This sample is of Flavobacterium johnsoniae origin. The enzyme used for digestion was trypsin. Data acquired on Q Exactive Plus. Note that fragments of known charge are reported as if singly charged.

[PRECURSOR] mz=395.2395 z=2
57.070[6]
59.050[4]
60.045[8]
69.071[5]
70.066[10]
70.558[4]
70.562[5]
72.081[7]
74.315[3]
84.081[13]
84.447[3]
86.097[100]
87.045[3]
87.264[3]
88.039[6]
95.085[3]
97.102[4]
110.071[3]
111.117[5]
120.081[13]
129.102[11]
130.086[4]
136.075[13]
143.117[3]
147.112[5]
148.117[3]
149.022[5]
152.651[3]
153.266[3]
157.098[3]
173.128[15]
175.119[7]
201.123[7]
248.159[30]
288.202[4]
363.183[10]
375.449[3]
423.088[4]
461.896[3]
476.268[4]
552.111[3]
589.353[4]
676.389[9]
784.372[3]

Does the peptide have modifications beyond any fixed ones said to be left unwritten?
Yes; deamidation on N5.

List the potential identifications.
LSILN(deam)TK
Probability: 95%
Competing matches: none in contention

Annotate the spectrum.
86.097 is Imm-L/I, 248.159 is y2, 173.128 is a2, 84.081 is Imm-K-NH3, 129.102 is y1-H2O, 363.183 is y3, 676.389 is y6, 60.045 is Imm-S, 201.123 is b2, 147.112 is y1, 476.268 is y4, 130.086 is y1-NH3, 589.353 is y5